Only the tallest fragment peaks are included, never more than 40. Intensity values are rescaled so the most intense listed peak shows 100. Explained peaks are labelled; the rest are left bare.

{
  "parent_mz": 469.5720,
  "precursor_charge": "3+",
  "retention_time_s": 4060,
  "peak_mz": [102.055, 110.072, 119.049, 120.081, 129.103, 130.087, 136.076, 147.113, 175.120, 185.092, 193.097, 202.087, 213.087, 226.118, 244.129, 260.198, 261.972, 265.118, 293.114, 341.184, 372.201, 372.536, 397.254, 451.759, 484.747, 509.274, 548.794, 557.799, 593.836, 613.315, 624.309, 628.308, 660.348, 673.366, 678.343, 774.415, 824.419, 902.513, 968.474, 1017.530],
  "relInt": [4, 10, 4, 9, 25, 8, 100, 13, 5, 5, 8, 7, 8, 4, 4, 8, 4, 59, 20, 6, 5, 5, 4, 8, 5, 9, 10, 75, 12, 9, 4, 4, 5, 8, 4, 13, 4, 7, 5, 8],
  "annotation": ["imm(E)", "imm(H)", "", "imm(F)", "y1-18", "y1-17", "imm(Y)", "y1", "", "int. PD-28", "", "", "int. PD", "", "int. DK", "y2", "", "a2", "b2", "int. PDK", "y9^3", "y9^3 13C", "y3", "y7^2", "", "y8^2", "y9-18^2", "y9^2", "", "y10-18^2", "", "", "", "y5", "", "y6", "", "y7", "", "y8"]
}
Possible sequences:
1. YEPDKTFEHLK (confident, 99%)
PTMs: none
Calculated mass: 1405.6878 Da
Cleavages seen: 8 of 10
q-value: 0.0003
From protein: Clathrin heavy chain (CHC1, P22137)
Protein positions: 1333-1343
Neutral mass: 1405.694 Da
Residues whose order the peaks leave open: Y1-E2, F7-E8

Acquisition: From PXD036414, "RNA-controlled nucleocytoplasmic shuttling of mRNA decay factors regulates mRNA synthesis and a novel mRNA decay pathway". Sample organism: Saccharomyces cerevisiae. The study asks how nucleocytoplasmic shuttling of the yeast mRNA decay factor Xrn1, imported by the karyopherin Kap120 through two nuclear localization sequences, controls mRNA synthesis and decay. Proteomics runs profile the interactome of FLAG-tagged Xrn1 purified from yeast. Experimental condition: treatment: anti-FLAG pull-down (bait Xrn1-FLAG); extract: SDS-PAGE in-gel tryptic digest. Protein digestion was performed with trypsin. Measured on Q Exactive (HCD).